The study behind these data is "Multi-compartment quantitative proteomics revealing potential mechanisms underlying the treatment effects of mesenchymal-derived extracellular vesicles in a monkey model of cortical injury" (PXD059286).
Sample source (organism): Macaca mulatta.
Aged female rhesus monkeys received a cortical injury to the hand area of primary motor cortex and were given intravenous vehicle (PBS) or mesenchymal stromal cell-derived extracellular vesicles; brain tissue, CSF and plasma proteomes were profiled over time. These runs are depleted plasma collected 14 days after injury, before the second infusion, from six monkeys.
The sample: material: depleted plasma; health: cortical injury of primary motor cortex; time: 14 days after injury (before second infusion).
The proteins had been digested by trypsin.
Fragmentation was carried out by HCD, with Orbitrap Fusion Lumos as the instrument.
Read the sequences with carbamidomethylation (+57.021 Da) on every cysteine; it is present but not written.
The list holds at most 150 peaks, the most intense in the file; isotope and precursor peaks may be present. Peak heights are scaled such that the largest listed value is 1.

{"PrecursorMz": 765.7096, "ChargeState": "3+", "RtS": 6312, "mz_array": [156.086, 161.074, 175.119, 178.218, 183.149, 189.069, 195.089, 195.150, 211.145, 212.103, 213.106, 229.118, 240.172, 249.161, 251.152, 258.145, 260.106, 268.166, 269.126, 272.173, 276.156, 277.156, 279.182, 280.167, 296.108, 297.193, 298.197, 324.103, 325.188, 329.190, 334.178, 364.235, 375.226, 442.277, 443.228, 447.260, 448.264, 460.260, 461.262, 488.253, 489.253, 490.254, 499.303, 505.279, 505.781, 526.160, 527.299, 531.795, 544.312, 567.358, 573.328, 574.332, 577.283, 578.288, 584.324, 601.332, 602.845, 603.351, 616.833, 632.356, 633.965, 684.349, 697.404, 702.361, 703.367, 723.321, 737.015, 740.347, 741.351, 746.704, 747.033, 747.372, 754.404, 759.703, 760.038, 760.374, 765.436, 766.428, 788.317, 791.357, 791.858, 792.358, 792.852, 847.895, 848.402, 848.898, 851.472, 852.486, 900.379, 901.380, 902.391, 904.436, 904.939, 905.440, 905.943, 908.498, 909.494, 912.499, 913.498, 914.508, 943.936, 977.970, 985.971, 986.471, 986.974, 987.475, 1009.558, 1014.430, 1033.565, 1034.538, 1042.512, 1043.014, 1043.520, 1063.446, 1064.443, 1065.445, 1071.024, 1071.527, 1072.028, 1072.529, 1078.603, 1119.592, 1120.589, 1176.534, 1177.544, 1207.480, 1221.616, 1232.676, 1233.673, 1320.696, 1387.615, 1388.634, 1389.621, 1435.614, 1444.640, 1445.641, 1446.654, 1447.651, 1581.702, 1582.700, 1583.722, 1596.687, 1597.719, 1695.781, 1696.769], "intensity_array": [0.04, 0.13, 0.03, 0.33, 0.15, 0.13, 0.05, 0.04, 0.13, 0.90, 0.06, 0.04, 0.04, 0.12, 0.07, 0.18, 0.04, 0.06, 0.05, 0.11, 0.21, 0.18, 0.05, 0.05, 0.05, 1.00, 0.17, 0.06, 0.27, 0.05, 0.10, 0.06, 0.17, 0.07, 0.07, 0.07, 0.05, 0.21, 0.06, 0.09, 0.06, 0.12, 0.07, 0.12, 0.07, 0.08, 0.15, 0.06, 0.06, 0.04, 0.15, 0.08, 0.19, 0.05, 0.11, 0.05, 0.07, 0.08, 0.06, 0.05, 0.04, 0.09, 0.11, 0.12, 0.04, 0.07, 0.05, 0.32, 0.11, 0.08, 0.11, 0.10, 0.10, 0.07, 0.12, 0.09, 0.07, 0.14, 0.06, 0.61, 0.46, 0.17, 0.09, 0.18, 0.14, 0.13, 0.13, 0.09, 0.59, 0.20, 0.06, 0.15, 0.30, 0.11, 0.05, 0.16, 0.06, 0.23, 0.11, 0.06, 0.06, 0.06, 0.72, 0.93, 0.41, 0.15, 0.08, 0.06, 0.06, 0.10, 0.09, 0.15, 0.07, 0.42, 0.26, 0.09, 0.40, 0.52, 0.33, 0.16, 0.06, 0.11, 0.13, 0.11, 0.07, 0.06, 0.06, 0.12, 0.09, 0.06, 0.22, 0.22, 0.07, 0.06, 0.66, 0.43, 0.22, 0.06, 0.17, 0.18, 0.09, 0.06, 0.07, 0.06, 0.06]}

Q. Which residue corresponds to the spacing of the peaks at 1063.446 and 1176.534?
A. The gap amounts to 113.088; the matching residue is leucine or isoleucine (L/I) at residue mass 113.084.

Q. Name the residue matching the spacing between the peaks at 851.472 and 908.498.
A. The residue mass of glycine (G) is 57.021, which matches the gap of 57.026.

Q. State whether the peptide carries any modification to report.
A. No modification to report.

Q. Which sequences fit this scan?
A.
1. GPGLYLIHGPNLYCYSDVEK (confidence 0.99)

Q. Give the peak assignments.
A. 195.089 -> int HG, 212.103 -> b3, 213.106 -> b3 M+1, 229.118 -> int VE, 249.161 -> int LY-CO, 251.152 -> int IH, 258.145 -> y2-H2O, 268.166 -> int PGL, 269.126 -> int GPN, 276.156 -> y2, 277.156 -> int LY, 296.108 -> int YC-CO, 297.193 -> a4, 298.197 -> a4 M+1, 324.103 -> int YC, 325.188 -> b4, 334.178 -> int GLY, 364.235 -> int LIH, 375.226 -> y3, 447.260 -> int GLYL, 448.264 -> int GLYL M+1, 460.260 -> a5, 461.262 -> a5 M+1, 488.253 -> b5, 489.253 -> b5 M+1, 490.254 -> y4, 526.160 -> int CYSD, 527.299 -> int YLIH, 544.312 -> int PGLYL, 577.283 -> y5, 578.288 -> y5 M+1, 601.332 -> b6, 616.833 -> b12++, 723.321 -> y6-NH3, 740.347 -> y6, 741.351 -> y6 M+1, 746.704 -> y19+++, 747.033 -> y19+++ M+1, 747.372 -> y19+++ M+2, 759.703 -> parent-H2O+++, 760.038 -> parent-NH3+++, 760.374 -> parent-NH3+++ M+1, 791.357 -> y13++, 791.858 -> y13++ M+1, 792.358 -> y13++ M+2, 847.895 -> y14++, 848.402 -> y14++ M+1, 848.898 -> y14++ M+2, 851.472 -> b8, 900.379 -> y7, 901.380 -> y7 M+1, 902.391 -> y7 M+2, 904.436 -> y15++, 904.939 -> y15++ M+1, 905.440 -> y15++ M+2, 905.943 -> y15++ M+3, 908.498 -> b9, 909.494 -> b9 M+1, 985.971 -> y16++, 986.471 -> y16++ M+1, 986.974 -> y16++ M+2, 987.475 -> y16++ M+3, 1042.512 -> y17++, 1043.014 -> y17++ M+1, 1043.520 -> y17++ M+2, 1063.446 -> y8, 1064.443 -> y8 M+1, 1065.445 -> y8 M+2, 1071.024 -> y18++, 1071.527 -> y18++ M+1, 1072.028 -> y18++ M+2, 1072.529 -> y18++ M+3, 1119.592 -> b11, 1120.589 -> b11 M+1, 1176.534 -> y9, 1177.544 -> y9 M+1, 1232.676 -> b12, 1233.673 -> b12 M+1, 1387.615 -> y11, 1444.640 -> y12, 1445.641 -> y12 M+1, 1446.654 -> y12 M+2, 1447.651 -> y12 M+3, 1581.702 -> y13, 1582.700 -> y13 M+1